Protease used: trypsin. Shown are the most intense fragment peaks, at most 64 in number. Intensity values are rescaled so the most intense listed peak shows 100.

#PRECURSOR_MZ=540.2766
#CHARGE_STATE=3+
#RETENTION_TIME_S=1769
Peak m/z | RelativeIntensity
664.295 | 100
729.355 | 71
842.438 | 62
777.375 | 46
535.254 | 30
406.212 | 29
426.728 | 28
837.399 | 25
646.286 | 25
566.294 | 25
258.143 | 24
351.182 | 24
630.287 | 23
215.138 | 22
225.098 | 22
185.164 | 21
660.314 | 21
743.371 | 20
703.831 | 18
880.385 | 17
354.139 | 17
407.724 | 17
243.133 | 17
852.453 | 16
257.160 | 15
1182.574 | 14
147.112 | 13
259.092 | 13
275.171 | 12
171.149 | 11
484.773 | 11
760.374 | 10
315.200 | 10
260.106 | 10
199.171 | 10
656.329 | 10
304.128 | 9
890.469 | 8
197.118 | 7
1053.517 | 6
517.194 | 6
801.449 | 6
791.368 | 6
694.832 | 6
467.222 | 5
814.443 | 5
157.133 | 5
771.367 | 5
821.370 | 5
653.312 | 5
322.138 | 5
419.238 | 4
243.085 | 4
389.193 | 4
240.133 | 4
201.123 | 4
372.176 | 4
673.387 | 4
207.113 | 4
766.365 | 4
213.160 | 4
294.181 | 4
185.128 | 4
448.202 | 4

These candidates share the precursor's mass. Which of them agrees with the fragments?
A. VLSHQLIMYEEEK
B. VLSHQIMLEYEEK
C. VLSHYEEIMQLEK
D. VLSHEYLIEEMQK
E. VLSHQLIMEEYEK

D: VLSHEYLIEEMQK.

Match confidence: 99%
Peaks accounted for: {"y(5)": 664.295, "b(6)": 729.355, "b(7)": 842.438, "y(6)": 777.375, "y(4)": 535.254, "y(3)": 406.212, "y(5)-H2O": 646.286, "b(5)": 566.294, "y(2)-NH3": 258.143, "internal IE-CO": 215.138, "internal SH": 225.098, "a(2)": 185.164, "y(10)^2": 660.314, "y(11)^2": 703.831, "internal SHE": 354.139, "internal IE": 243.133, "y(2)-H2O": 257.160, "y(9)": 1182.574, "y(1)": 147.112, "internal EE": 259.092, "y(2)": 275.171, "y(12)^2": 760.374, "internal MQ": 260.106, "y(7)": 890.469, "y(8)": 1053.517, "y(11)-H2O^2": 694.832, "internal LSHE": 467.222, "a(7)": 814.443, "b(4)-H2O": 419.238, "y(6)^2": 389.193, "internal LS": 201.123, "internal IEE": 372.176, "b(2)": 213.160}